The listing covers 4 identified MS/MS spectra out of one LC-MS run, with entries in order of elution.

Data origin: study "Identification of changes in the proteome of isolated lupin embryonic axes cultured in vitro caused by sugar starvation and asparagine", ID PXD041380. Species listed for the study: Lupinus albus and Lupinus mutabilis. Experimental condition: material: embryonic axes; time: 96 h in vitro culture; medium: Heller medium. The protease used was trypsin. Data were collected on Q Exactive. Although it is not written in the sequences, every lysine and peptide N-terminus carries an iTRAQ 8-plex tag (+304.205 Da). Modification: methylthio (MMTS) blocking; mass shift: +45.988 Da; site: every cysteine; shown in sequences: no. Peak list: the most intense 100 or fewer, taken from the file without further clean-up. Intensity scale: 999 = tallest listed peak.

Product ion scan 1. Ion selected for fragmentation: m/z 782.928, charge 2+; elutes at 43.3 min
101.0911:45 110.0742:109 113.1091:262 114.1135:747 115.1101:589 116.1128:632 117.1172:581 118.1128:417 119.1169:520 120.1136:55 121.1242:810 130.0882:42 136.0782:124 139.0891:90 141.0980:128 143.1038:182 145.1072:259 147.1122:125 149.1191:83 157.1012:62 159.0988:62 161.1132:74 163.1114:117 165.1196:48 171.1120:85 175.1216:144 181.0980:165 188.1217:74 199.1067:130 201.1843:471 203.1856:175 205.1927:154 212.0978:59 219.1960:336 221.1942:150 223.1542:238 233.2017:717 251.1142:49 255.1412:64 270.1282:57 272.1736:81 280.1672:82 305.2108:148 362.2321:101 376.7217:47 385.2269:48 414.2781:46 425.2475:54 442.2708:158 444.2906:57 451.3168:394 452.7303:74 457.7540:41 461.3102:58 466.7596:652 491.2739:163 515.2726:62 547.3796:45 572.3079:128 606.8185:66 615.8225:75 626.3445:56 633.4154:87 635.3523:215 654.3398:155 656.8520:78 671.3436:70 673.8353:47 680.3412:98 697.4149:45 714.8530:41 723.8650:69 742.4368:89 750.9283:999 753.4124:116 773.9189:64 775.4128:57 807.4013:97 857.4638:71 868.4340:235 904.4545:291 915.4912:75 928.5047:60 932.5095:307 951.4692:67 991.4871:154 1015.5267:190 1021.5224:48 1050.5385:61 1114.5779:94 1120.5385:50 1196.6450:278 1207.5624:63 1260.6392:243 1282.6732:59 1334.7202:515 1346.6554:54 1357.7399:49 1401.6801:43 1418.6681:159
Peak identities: y1 +K 451.3168, y3 +M[+15.9949]V 697.4149, b1 +G 362.2321, b2 +E 491.2739, b3 +Y 654.3398, b4 +V 753.4124, b5 +D 868.4340, b6-64 951.4692, b7-64 1050.5385, a3 626.3445, p-64^2+ 750.9283, p-18^2+ 773.9189, imm Y 136.0782, tag ion 305.2108, reporter ion 113.1091, reporter ion 114.1135, reporter ion 115.1101, reporter ion 116.1128, reporter ion 117.1172, reporter ion 118.1128, reporter ion 119.1169, reporter ion 120.1136
Top candidate: GEYVDM[+15.9949]VK
ID confidence: very likely, 90%
Mods: oxidation on M6 | Molecular formula: C55[13C]14H113N15[15N]2O21S

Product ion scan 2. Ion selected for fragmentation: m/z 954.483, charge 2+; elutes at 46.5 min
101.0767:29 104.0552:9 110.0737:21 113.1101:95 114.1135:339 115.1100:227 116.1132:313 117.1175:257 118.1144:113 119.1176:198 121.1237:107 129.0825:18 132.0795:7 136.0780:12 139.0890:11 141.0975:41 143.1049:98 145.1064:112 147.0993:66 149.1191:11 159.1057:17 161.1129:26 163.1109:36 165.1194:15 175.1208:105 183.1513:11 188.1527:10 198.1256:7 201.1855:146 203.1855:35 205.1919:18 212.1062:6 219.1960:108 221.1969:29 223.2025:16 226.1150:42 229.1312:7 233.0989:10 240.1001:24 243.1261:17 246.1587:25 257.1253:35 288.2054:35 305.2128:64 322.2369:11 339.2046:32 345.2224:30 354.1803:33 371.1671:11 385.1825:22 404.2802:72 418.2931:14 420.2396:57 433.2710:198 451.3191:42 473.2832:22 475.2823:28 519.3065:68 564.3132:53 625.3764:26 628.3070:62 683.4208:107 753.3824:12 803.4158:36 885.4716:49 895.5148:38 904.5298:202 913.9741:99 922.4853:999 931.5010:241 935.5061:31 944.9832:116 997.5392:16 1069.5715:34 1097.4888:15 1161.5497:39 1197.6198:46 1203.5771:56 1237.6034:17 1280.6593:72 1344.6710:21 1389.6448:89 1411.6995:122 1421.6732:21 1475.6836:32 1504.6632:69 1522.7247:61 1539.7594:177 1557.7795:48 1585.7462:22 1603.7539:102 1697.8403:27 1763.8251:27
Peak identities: y1 +R 175.1208, y2 +A 246.1587, y3 +V 345.2224, y4 +Q 473.2832, y6 +PL 683.4208, y9 +EEQ 1069.5715, y10 +Q 1197.6198, y11 +M[+15.9949] 1344.6710, y12 +M 1475.6836, b1 +Q 433.2710, b2 +M 564.3132, b6 1097.4888, y2-17 229.1312, y11-64 1280.6593, y12-64 1411.6995, b7-64 1161.5497, p-64^2+ 922.4853, imm M 104.0552, tag ion 305.2128, reporter ion 113.1101, reporter ion 114.1135, reporter ion 115.1100, reporter ion 116.1132, reporter ion 117.1175, reporter ion 118.1144, reporter ion 119.1176
Top candidate: QMM[+15.9949]QEEQPLQVAR
ID confidence: very likely, 90%
Mods: oxidation on M3 | Molecular formula: C72[13C]7H134N23[15N]O26S2

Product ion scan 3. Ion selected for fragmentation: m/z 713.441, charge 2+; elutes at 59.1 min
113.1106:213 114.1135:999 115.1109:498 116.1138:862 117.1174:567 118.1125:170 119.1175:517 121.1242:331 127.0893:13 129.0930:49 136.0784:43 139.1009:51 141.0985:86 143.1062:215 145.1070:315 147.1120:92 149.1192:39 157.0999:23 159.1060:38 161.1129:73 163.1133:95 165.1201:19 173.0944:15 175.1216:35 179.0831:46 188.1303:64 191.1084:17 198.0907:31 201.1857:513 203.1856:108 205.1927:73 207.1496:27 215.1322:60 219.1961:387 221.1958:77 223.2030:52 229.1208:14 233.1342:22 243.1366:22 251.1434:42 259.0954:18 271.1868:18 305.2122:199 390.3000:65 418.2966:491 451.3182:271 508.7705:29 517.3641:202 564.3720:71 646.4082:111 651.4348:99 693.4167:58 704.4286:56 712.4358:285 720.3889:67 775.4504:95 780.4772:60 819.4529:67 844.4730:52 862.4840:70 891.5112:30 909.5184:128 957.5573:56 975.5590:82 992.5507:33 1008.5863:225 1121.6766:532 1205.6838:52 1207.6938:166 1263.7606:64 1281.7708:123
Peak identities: y1 +K 451.3182, y3 +SL 651.4348, y4 +E 780.4772, y5 +E 909.5184, y6 +V 1008.5863, b1 +L 418.2966, b2 +V 517.3641, b3 +E 646.4082, b4 +E 775.4504, b5 +S 862.4840, b6 +L 975.5590, y5-18 891.5112, b5-18 844.4730, b6-18 957.5573, a1 390.3000, tag ion 305.2122, reporter ion 113.1106, reporter ion 114.1135, reporter ion 115.1109, reporter ion 116.1138, reporter ion 117.1174, reporter ion 118.1125, reporter ion 119.1175
Top candidate: LVEESLK
ID confidence: near certain, 99%
Mods: only the fixed ones | Molecular formula: C50[13C]14H112N14[15N]2O19

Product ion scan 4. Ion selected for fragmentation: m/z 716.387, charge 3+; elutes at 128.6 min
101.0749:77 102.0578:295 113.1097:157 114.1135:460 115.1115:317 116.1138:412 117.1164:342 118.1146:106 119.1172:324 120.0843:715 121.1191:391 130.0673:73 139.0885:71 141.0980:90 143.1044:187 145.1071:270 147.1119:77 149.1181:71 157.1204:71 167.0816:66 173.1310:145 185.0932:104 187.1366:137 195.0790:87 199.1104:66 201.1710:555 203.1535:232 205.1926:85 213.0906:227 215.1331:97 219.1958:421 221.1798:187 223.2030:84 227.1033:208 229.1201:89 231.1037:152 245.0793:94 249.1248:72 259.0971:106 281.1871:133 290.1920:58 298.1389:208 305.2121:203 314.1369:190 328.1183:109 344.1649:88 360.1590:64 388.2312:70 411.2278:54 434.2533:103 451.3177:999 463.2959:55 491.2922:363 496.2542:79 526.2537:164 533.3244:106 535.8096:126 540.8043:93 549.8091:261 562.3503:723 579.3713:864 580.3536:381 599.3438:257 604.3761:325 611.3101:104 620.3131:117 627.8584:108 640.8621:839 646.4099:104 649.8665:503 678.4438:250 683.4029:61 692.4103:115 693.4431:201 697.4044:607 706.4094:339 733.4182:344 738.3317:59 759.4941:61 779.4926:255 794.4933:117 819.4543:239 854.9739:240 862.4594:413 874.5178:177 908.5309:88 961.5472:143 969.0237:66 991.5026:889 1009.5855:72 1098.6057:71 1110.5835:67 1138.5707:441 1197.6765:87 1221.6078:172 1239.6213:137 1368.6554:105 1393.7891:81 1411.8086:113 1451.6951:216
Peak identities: y1 +K 451.3177, y2 +Q 579.3713, y2^2+ 290.1920, y3 +V 678.4438, y4 +T 779.4926, y5 +E 908.5309, y6 +T 1009.5855, b1 +W 491.2922, b2 +L 604.3761, b3 +E 733.4182, b4 +E 862.4594, b5 +E 991.5026, b6 +F 1138.5707, b7 +T 1239.6213, b8 +E 1368.6554, y2-17 562.3503, b7-18 1221.6078, b9-18 1451.6951, a1 463.2959, a6 1110.5835, tag ion 305.2121, reporter ion 113.1097, reporter ion 114.1135, reporter ion 115.1115, reporter ion 116.1138, reporter ion 117.1164, reporter ion 118.1146, reporter ion 119.1172, reporter ion 121.1191
Top candidate: WLEEEFTETVQK
ID confidence: near certain, 99%
Mods: only the fixed ones | Molecular formula: C84[13C]14H151N21[15N]2O30